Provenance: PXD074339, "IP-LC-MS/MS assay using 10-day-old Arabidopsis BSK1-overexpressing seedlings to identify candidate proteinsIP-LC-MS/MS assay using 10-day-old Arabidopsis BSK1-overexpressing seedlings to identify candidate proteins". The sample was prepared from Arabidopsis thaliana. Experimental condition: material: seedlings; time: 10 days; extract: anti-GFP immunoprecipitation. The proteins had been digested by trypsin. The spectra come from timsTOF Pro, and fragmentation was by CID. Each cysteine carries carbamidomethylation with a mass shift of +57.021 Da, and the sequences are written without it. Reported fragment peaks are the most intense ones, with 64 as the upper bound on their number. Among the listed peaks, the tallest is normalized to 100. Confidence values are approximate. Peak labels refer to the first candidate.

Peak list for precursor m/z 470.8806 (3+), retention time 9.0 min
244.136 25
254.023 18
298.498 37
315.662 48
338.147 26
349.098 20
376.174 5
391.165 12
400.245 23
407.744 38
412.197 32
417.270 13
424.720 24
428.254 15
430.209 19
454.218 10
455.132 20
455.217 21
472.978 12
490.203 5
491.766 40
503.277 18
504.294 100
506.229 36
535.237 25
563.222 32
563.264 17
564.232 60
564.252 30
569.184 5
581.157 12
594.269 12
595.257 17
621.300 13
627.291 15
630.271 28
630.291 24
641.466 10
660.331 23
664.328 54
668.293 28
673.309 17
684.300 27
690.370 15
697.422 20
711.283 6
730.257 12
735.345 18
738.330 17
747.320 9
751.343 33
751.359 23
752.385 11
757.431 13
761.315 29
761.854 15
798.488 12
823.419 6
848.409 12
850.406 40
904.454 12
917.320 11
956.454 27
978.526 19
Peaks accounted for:
  504.294 y4
  664.328 y5 +C
  751.359 y6 +S
  848.409 y7 +P
  747.320 b6
  244.136 y4-NH3++
Plausible peptides:
1. (pyro)-QYKCPSCSNKR (0.90)
Modifications: cyclisation to pyroglutamate on the N-terminus; Elemental formula: C57H91N19O19S2; Neutral mass: 1409.620 Da